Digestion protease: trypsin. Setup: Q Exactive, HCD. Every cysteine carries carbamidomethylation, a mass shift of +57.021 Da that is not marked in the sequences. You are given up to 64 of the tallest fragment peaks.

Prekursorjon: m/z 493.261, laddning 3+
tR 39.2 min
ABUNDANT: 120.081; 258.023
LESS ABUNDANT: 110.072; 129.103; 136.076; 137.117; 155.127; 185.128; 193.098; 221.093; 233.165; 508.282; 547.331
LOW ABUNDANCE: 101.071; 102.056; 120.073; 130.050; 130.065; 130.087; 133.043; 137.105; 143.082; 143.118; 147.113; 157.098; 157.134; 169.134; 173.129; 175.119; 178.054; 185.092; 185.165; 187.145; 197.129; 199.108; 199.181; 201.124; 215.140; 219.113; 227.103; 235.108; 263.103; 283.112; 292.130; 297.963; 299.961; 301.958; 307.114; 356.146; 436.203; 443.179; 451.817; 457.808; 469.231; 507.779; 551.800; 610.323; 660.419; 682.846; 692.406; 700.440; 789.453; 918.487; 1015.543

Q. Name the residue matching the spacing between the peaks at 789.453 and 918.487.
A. Between the peaks lies a gap of 129.034, matching glutamate (E), for which the residue mass is 129.043.

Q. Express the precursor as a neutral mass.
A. Applying (m/z − 1.00728) × 3 yields 1476.761 Da.

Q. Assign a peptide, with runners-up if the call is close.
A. IFDSPEELPK[+8.0142]ER[+10.0083]
Conf.: 99%
Close rivals: nothing close

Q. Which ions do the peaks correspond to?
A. 120.081: F immonium, 508.282: y(8)++, 547.331: y(4), 233.165: a(2), 185.128: y(1), 660.419: y(5), 102.056: E immonium, 789.453: y(6), 356.146: internal PEE, 918.487: y(7), 1015.543: y(8), 551.800: y(9)++, 469.231: internal PEEL, 443.179: internal SPEE, 682.846: y(11)++

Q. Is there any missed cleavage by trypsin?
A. No, none.

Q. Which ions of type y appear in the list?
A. y1, y4, y5, y6, y7, y8, y9 and y11.